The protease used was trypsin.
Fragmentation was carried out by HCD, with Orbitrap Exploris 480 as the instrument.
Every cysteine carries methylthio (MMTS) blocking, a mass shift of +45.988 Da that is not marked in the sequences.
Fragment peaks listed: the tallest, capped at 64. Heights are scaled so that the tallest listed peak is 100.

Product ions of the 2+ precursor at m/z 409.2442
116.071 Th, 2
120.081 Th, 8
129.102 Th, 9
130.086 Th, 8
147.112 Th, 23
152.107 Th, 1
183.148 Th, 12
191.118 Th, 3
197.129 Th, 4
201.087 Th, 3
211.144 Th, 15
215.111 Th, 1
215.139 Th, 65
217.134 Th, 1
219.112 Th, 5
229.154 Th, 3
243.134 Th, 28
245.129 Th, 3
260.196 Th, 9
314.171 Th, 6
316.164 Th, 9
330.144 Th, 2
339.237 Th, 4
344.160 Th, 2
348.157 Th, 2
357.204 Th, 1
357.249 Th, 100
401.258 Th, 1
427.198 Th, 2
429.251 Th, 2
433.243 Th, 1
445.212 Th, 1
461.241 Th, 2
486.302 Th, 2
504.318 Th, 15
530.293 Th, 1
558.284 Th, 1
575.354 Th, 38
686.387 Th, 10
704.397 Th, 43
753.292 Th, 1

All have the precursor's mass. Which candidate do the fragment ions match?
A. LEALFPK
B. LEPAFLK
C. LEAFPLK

C: LEAFPLK. Series b and y, matched ions: 6 for A, 6 for B and 9 for C.

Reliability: 0.99
Ion assignments: y1 147.11 | y2 260.20 | y3 357.25 | y4 504.32 | y5 575.35 | y6 704.40 | b2 243.13 | b3 314.17 | b4 461.24 | y1-H2O 129.10 | y1-NH3 130.09 | y3-H2O 339.24 | y6-H2O 686.39 | a2 215.14 | a4 433.24 | internal-PL-CO 183.15 | internal-AF-CO 191.12 | internal-EA 201.09 | internal-PL 211.14 | internal-FP-CO 217.13 | internal-AF 219.11 | internal-FP 245.13 | internal-AFP 316.16 | internal-EAF-H2O 330.14 | internal-EAF 348.16 | internal-AFPL 429.25 | Imm-F 120.08